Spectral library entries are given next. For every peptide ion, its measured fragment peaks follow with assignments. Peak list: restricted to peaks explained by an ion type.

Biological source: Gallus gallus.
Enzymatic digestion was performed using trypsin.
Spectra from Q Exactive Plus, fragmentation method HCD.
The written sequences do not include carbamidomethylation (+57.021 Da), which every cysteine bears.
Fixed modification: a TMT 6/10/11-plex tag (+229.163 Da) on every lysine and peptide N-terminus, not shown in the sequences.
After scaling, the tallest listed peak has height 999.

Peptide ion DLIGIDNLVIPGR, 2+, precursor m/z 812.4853
112.087 81 R-NH3 immonium
155.081 74 int. PG
157.108 56 y1-H2O
158.092 46 y1-NH3
171.113 29 int. IG
175.118 391 y1
211.145 24 int. IP
215.114 62 y2-NH3
228.134 55 int. NL
230.077 70 int. DN
230.170 509 cleaved tag
232.140 33 y2
286.139 31 int. GID
312.165 527 y3-NH3
327.203 66 int. NLV
329.192 950 y3
343.163 70 int. IDN
345.196 999 b1
400.184 27 int. GIDN
425.252 56 y4-NH3
430.284 295 a2
442.226 33 int. DNLV
442.277 221 y4
458.280 796 b2
541.345 98 y5
543.369 166 a3
571.364 618 b3
600.394 46 a4
628.385 384 b4
654.428 78 y6
713.471 88 a5
741.469 231 b5
751.444 76 y7-NH3
768.470 889 y7
803.474 129 precursor-H2O(2+)
803.975 149 precursor-NH3(2+)
856.494 574 b6
883.494 161 y8
970.538 418 b7
996.575 84 y9
1053.604 555 y10
1083.620 288 b8
1165.664 36 b9-NH3
1166.684 293 y11
1182.689 323 b9
1279.774 359 y12
1295.777 173 b10
Estimated probability: 0.99

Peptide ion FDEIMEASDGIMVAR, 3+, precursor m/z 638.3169
102.055 200 E immonium
104.053 493 M immonium
120.080 120 F immonium
158.092 67 y1-NH3
175.118 202 y1
203.066 35 int. SD
229.128 75 y2-NH3
230.169 179 cleaved tag
233.094 59 int. ME-CO
245.130 36 int. IM
246.154 112 y2
260.087 64 int. SDG
261.089 207 int. ME
328.196 48 y3-NH3
345.224 83 y3
373.171 33 int. SDGI
459.236 52 y4-NH3
476.263 313 y4
492.264 236 b2
589.341 68 y5
593.315 162 a3
621.305 996 b3
646.368 620 y6
706.389 106 a4
734.389 999 b4
761.394 227 y7
848.425 395 y8
865.426 435 b5
901.448 66 y9-H2O
919.460 294 y9
994.470 197 b6
1048.494 112 y10
Estimated probability: 0.99

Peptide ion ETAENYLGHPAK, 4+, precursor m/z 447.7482
102.055 188 E immonium
110.071 486 H immonium
136.076 336 Y immonium
167.092 166 int. GH-CO
171.112 14 int. LG
173.092 10 int. TA
195.087 260 int. GH
226.082 25 int. EN-H2O
230.170 170 cleaved tag
235.120 21 int. HP
244.093 15 int. EN
250.118 64 int. NY-CO
272.686 106 y3(2+)
278.113 24 int. NY
308.171 99 int. LGH
331.218 60 a1
341.216 62 y4(2+)
359.212 187 b1
369.726 61 y5(2+)
376.275 262 y1
391.198 13 int. NYL
426.268 79 y6(2+)
432.264 78 a2
442.249 128 b2-H2O
443.241 46 precursor-H2O(4+)
460.260 412 b2
471.232 19 int. YLGH
503.302 100 a3
507.799 37 y7(2+)
513.285 43 b3-H2O
526.354 11 y3-H2O
531.297 313 b3
544.365 999 y3
556.306 21 y8-NH3(2+)
564.821 27 y8(2+)
620.829 13 y9-NH3(2+)
632.344 52 a4
660.338 167 b4
738.446 45 y5
746.386 21 a5
756.371 13 b5-H2O
774.382 101 b5
Estimated probability: 0.99

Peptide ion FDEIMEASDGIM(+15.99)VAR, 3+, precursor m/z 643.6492
102.055 254 E immonium
104.053 459 M immonium
112.087 20 R-NH3 immonium
120.081 150 F immonium
158.093 32 y1-NH3
159.076 37 int. AS
173.091 24 int. EA-CO
175.119 194 y1
183.077 26 int. EA-H2O
201.086 26 int. EA
229.129 48 y2-NH3
230.170 280 cleaved tag
233.095 61 int. ME-CO
246.155 99 y2
260.087 48 int. SDG
261.090 173 int. ME
345.224 93 y3
377.237 79 b1
428.261 138 y4-CH4SO
492.262 408 b2
541.347 45 y5-CH4SO
593.310 130 a3
598.366 323 y6-CH4SO
621.307 884 b3
662.363 128 y6
706.390 166 a4
713.391 146 y7-CH4SO
716.382 35 b4-H2O
734.391 999 b4
777.386 81 y7
800.427 296 y8-CH4SO
837.430 41 a5
864.423 180 y8
865.430 392 b5
871.463 180 y9-CH4SO
917.447 33 y9-H2O
935.456 70 y9
994.473 161 b6
Estimated probability: 0.99